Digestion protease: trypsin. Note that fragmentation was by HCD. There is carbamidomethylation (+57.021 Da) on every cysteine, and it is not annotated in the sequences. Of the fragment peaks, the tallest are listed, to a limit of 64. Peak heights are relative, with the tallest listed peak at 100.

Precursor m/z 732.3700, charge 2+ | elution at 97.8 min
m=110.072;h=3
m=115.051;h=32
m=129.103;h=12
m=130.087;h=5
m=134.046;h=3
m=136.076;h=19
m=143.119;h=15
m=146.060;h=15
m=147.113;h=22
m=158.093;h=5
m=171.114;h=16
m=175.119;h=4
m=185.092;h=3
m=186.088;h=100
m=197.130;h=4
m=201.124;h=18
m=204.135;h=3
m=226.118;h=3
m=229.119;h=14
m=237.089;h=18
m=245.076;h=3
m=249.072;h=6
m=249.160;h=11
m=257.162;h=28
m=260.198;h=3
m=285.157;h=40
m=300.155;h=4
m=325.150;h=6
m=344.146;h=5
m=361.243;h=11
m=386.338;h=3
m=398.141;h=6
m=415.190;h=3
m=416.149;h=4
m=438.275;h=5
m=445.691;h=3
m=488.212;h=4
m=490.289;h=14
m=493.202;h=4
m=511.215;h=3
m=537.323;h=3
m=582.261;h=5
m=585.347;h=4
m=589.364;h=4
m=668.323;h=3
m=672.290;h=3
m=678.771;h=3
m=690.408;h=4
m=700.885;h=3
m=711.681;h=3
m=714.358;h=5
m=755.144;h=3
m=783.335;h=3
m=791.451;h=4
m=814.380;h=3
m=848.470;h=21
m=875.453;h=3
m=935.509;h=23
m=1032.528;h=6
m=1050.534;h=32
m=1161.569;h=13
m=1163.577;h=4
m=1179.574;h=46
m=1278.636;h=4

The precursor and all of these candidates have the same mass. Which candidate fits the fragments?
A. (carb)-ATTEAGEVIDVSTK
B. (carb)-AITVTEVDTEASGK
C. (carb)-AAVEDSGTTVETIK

Best fit: C
Matched b and y ions per candidate: 2 for A, 3 for B and 15 for C.

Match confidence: very strong
Ion assignments: 115.05: b1, 129.10: y1-H2O, 130.09: y1-NH3, 143.12: internal AV-CO, 147.11: y1, 158.09: a2, 171.11: internal AV, 186.09: b2, 201.12: internal TV, 229.12: internal VE, 245.08: internal ED, 257.16: a3, 260.20: y2, 285.16: b3, 300.16: internal AVE, 344.15: internal VED, 361.24: y3, 490.29: y4, 511.22: b5-H2O, 589.36: y5, 690.41: y6, 791.45: y7, 848.47: y8, 935.51: y9, 1032.53: y10-H2O, 1050.53: y10, 1161.57: y11-H2O, 1179.57: y11, 1278.64: y12